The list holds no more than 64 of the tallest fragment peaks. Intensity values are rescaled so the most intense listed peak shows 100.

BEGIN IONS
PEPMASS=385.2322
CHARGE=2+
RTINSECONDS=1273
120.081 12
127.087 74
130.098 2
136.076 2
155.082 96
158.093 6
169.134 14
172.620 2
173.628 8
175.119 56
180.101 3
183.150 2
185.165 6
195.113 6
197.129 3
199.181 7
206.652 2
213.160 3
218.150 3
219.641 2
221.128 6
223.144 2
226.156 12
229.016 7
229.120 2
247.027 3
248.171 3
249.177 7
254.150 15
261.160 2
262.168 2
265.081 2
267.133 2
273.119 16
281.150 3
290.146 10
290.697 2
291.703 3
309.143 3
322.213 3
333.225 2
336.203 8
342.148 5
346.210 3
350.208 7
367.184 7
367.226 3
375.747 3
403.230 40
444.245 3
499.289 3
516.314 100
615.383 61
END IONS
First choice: GPVLIDR
Conf.: 98%
Lower-ranked matches: -
Formula: C34H60N10O10 | Calculated mass: 768.4494 Da | Precursor error: +0.6 ppm | Intensity explained: 79% | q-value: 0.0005 | Protein match: Probable beta-glucosidase A (bglA, Q4WJJ3) | Position in protein: 563-569 | Peptide ends: one end was not made by the enzyme | Order not fixed by the main ion series: G1-P2
Annotated peaks: 127.087 a(2) | 155.082 b(2) | 158.093 y(1)-NH3 | 169.134 internal PV-CO | 175.119 y(1) | 185.165 internal VL-CO | 197.129 internal PV | 213.160 internal VL | 226.156 a(3) | 229.120 internal ID | 254.150 b(3) | 273.119 y(2)-NH3 | 290.146 y(2) | 403.230 y(3) | 499.289 y(4)-NH3 | 516.314 y(4) | 615.383 y(5)

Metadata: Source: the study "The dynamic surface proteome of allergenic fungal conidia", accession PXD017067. The peptides come from proteins digested with trypsin. Run on Q Exactive.